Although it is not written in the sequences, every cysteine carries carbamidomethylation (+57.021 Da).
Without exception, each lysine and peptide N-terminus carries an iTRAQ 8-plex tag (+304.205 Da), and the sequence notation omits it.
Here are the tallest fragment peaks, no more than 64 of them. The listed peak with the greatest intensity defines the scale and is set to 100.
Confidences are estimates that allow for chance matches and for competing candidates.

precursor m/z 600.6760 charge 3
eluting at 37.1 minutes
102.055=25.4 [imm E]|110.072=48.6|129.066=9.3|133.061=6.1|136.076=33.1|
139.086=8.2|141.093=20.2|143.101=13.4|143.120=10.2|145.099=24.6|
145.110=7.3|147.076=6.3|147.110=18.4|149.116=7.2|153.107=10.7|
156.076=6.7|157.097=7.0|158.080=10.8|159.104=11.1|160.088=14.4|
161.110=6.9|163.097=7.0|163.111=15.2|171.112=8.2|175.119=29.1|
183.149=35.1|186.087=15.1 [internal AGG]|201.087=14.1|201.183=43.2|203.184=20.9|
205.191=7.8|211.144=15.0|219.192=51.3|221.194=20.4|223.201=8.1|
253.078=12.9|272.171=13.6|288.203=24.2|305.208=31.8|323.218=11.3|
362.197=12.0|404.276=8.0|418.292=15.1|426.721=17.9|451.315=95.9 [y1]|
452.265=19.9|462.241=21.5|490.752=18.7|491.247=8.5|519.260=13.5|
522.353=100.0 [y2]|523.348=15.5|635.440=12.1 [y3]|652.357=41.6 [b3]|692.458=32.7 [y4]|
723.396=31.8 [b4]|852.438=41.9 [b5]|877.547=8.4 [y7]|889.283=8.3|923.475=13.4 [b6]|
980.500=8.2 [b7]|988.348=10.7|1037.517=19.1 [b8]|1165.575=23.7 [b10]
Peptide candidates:
- FAEAEAGGAGLAK 99%
Modifications: only the fixed ones; Chemical formula: C66[13C]14H130N20[15N]2O24; Share of listed intensity explained: 36%; Bond coverage: 10 of 12; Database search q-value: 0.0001; Order not fixed by the main ion series: F1-E3

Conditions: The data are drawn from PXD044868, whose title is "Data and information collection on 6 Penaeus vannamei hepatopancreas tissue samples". The sample originates from Penaeus vannamei. Experimental condition: material: hepatopancreas; treatment: white spot syndrome virus infection; time: 12 h post infection. The protease here was trypsin. Note that the instrument was Q Exactive HF.